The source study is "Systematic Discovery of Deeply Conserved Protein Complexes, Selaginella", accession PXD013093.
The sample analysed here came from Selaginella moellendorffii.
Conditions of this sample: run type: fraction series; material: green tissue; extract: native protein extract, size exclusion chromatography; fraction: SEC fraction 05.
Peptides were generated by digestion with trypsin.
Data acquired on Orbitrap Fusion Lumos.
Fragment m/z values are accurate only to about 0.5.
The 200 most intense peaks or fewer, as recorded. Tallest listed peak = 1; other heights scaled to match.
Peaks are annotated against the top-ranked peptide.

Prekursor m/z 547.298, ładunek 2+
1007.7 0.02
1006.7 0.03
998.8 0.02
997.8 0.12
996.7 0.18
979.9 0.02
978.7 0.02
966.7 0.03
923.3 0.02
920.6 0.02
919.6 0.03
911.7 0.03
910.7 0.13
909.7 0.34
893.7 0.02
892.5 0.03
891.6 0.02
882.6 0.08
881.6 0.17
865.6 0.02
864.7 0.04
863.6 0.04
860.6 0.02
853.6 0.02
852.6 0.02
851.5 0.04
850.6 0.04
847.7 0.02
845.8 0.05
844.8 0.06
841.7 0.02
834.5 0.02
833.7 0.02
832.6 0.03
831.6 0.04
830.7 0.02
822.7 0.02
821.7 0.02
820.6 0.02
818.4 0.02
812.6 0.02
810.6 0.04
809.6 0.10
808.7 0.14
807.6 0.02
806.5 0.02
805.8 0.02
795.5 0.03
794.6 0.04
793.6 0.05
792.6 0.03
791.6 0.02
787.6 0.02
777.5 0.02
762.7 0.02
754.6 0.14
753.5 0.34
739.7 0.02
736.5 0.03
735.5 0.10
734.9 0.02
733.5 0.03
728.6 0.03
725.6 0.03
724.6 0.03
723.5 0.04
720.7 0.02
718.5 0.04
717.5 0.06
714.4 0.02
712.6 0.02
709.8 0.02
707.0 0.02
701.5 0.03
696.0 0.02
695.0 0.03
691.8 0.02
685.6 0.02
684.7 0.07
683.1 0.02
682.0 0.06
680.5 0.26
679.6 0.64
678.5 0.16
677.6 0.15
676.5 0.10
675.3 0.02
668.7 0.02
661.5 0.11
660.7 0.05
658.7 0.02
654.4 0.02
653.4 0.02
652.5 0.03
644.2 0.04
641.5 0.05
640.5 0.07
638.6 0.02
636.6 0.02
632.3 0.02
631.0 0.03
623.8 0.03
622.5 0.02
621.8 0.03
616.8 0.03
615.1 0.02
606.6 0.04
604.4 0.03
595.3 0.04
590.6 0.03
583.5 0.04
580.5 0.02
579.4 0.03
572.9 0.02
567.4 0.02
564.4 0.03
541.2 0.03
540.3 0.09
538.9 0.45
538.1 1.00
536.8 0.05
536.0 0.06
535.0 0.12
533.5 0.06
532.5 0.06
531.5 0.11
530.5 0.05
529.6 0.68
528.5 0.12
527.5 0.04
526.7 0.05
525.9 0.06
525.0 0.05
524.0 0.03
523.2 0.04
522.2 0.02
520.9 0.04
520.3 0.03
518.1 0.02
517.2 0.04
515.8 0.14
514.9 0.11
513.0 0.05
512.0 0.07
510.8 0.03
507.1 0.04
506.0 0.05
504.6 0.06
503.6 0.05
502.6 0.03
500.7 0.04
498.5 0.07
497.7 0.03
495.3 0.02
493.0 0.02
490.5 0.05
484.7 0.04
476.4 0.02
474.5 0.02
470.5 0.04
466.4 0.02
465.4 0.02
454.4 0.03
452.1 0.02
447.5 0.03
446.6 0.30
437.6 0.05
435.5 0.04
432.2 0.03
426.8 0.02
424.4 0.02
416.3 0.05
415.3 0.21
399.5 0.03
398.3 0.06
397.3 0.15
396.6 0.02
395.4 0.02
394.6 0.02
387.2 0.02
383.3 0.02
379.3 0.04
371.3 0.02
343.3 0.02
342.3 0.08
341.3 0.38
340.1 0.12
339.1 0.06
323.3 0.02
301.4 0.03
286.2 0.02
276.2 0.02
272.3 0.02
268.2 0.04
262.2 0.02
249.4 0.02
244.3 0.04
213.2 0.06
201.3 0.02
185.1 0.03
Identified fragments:
244.3	y2
286.2	b3
341.3	y3
397.3	b4-H2O
415.3	b4
416.3	b4 M+1
446.6	y8-H2O++
454.4	y4
538.1	parent-H2O++
640.5	b6
679.6	y6
680.5	y6 M+1
735.5	b7-H2O
753.5	b7
754.6	b7 M+1
808.7	y7
850.6	b8
909.7	y8
910.7	y8 M+1
996.7	y9
997.8	y9 M+1
Top hit: PSTEPQLPPK (prob. 99%)
Modifications: none
Elemental formula: C49H80N12O16
Bonds covered: 7 of 9
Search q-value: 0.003
Order not shown by the fragments: P5-Q6, P9-K10